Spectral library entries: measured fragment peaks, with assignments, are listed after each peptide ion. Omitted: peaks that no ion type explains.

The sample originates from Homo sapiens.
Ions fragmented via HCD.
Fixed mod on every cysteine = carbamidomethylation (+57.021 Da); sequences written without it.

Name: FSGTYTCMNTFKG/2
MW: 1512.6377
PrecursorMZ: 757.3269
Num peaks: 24
120.081 999 immonium F
133.044 31 immonium C(cam)
136.076 304 immonium Y
159.077 55 GT internal
187.108 27 y2-NH3
204.135 192 y2
207.114 292 a2
216.098 81 NT internal
217.099 97 b2-H2O
235.111 117 b2
262.086 28 TC internal
274.119 103 b3-H2O
276.171 30 FK internal
292.129 28 b3
351.204 48 y3
375.166 60 b4-H2O
507.170 67 TCMN internal
566.302 94 y5
697.333 88 y6
857.362 130 y7
958.413 197 y8
1121.475 149 y9
1279.552 78 y11
1366.583 56 y12
Assignment confidence: very strong

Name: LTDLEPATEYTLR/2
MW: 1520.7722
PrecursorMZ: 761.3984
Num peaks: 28
102.055 31 immonium E
136.076 225 immonium Y
175.119 23 y1
187.144 110 a2
197.129 28 b2-H2O
201.123 94 DL-CO internal
215.139 133 b2
229.118 61 DL internal
243.134 120 LE internal
312.155 92 b3-H2O
330.165 246 b3
358.160 63 DLE internal
415.256 91 a4
443.248 79 b4
459.209 136 TDLE internal
475.751 75 y8++
544.298 29 a5
552.312 26 y4
554.278 26 b5-H2O
572.291 56 b5
681.365 19 y5
782.402 18 y6
853.434 22 y7
950.494 999 y8
1061.517 22 y9-H2O
1079.536 200 y9
1192.607 29 y10
1307.635 78 y11
Assignment confidence: strong

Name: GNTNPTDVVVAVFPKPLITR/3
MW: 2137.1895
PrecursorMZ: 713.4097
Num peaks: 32
120.082 322 immonium F
155.046 87 b2-NH3
172.073 226 b2
175.120 115 y1
187.109 80 DV-CO internal
198.089 87 NT-H2O internal
215.105 482 DV internal
216.099 150 NT internal
245.132 113 FP internal
255.111 148 b3-H2O
273.121 145 b3
314.139 176 PTD internal
369.153 137 b4-H2O
370.139 87 b4-NH3
413.206 287 PTDV internal
486.308 106 y8++
512.276 259 PTDVV internal
571.360 82 y10++
599.392 244 y5
611.345 195 PTDVVV internal
620.895 152 y11++
670.432 181 y12++
719.964 136 y13++
777.471 134 y14++
824.542 748 y7
828.004 158 y15++
876.533 999 y16++
971.615 521 y8
1070.682 325 y9
1141.732 407 y10
1240.783 390 y11
1339.840 139 y12
Assignment confidence: very strong

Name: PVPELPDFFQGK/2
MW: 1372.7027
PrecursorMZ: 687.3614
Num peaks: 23
101.072 184 immonium Q
102.056 229 immonium E
120.081 399 immonium F
129.103 112 y1-H2O
147.113 65 y1
169.134 999 a2
183.150 296 LP-CO internal
197.129 446 b2
199.108 278 PE-CO internal
204.134 102 y2
211.145 168 LP internal
227.103 991 PE internal
332.193 57 y3
340.187 548 PEL internal
476.252 82 y8++
479.263 84 y4
589.299 865 y10++
626.329 129 y5
635.284 53 PDFFQ internal
838.411 949 y7
951.495 329 y8
1080.541 94 y9
1177.591 665 y10
Assignment confidence: very strong

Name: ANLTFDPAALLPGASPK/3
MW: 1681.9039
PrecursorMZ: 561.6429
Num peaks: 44
120.081 46 immonium F
129.102 56 y1-H2O
141.102 22 PA-CO internal
147.113 41 y1
155.081 37 PG internal
169.061 54 b2-NH3
169.097 41 PA internal
186.087 196 b2
215.139 22 LT internal
221.128 29 y5-H2O++
226.119 40 PGA internal
226.155 56 y2-H2O
240.134 75 PAA internal
244.166 227 y2
278.658 176 y6++
284.124 25 DPA internal
299.171 53 b3
313.151 117 PGAS internal
331.197 69 y3
353.219 51 PAAL internal
355.160 28 DPAA internal
364.152 25 TFD internal
382.210 21 b4-H2O
383.192 25 b4-NH3
400.219 29 b4
459.258 84 y5
466.304 21 PAALL internal
511.308 33 y11++
538.299 120 y6-H2O
556.309 999 y6
645.293 26 b6-NH3
651.386 31 y7-H2O
662.313 63 b6
669.393 141 y7
782.477 83 y8
813.377 30 b8-NH3
830.405 60 b8
853.514 69 y9
883.429 52 b9-H2O
884.420 77 b9-NH3
901.441 110 b9
997.505 35 b10-NH3
1014.524 49 b10
1021.606 44 y11
Assignment confidence: very strong

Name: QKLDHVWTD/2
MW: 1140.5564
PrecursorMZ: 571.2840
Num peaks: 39
110.071 55 immonium H
134.045 123 y1
159.091 417 immonium W
217.082 157 y2-H2O
235.092 999 y2
237.134 61 HV internal
239.150 242 b2-H2O
240.134 182 b2-NH3
260.139 66 WT-CO internal
286.154 112 VW internal
288.134 367 WT internal
352.161 75 DHV internal
353.219 58 b3-NH3
366.178 67 LDH internal
370.245 60 b3
387.201 49 VWT internal
403.161 141 y3-H2O
421.171 297 y3
445.239 102 b7-H2O++
445.735 135 b7-NH3++
465.244 105 LDHV internal
467.261 129 b4-H2O
495.760 99 b8-H2O++
496.256 140 b8-NH3++
502.230 57 y4-H2O
562.280 272 prec-H2O++
562.774 554 prec-NH3++
604.320 105 b5-H2O
605.304 199 b5-NH3
622.334 54 b5
657.293 115 y5
703.386 412 b6-H2O
704.376 603 b6-NH3
721.402 126 b6
772.331 29 y6
885.412 149 y7
889.465 154 b7-H2O
890.452 469 b7-NH3
907.479 64 b7
Assignment confidence: very strong